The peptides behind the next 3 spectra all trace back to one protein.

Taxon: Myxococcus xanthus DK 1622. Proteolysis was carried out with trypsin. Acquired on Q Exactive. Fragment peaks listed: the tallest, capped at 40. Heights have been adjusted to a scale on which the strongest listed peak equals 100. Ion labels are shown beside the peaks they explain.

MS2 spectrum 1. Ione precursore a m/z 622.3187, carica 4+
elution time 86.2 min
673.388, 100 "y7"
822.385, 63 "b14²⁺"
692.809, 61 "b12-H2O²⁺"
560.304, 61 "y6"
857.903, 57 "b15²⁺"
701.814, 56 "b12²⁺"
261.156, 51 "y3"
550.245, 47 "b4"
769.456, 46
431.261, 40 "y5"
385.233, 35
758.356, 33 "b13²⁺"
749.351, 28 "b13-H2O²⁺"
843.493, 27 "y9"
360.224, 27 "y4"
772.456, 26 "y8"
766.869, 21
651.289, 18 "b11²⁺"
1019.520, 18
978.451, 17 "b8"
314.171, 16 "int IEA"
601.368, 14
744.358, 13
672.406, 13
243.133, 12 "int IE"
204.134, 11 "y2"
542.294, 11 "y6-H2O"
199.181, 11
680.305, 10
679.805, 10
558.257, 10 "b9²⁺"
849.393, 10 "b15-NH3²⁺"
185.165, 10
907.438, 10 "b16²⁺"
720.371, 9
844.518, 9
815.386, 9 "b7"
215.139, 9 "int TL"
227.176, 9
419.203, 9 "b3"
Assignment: RDFMPPAYHEGTLQAVIEAVGGK - very high

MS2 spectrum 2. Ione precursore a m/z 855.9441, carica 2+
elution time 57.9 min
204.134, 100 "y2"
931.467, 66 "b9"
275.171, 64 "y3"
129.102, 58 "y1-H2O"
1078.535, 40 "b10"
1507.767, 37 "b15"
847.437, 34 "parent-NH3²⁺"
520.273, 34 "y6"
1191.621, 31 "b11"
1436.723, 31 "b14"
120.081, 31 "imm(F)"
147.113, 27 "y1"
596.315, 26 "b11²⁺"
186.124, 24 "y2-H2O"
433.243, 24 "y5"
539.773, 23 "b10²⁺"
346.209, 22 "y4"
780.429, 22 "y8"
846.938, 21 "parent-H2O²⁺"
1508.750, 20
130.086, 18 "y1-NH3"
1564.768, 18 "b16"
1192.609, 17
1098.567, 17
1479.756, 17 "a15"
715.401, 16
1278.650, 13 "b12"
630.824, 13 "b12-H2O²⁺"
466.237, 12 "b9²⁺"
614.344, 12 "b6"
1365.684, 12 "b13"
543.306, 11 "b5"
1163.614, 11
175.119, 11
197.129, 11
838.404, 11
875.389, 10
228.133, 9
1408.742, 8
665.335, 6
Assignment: RMGVVATTDFLSSAAGK - very high

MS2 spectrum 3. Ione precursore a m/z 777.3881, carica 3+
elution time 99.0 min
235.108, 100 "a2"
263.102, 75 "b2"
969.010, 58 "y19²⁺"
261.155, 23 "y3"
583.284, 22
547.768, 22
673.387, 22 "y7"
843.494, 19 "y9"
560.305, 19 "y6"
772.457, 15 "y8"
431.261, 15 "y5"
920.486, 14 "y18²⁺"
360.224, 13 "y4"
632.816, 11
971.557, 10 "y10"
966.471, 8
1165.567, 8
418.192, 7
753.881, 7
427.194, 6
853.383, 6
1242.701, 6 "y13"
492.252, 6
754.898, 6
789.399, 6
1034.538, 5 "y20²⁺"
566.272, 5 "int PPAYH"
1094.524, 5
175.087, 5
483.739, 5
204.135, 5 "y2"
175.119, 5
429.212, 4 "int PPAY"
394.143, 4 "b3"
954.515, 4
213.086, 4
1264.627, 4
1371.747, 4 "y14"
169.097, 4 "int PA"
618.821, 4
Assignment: DFMPPAYHEGTLQAVIEAVGGK - very high

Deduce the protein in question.
TIGR02265 family protein (MXAN_7352, Q1CVW3).

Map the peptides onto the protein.
RMGVVATTDFLSSAAGK (93-109), RDFMPPAYHEGTLQAVIEAVGGK (155-177), DFMPPAYHEGTLQAVIEAVGGK (156-177).

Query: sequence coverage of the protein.
The protein has 198 residues and they cover 40 of them (20%).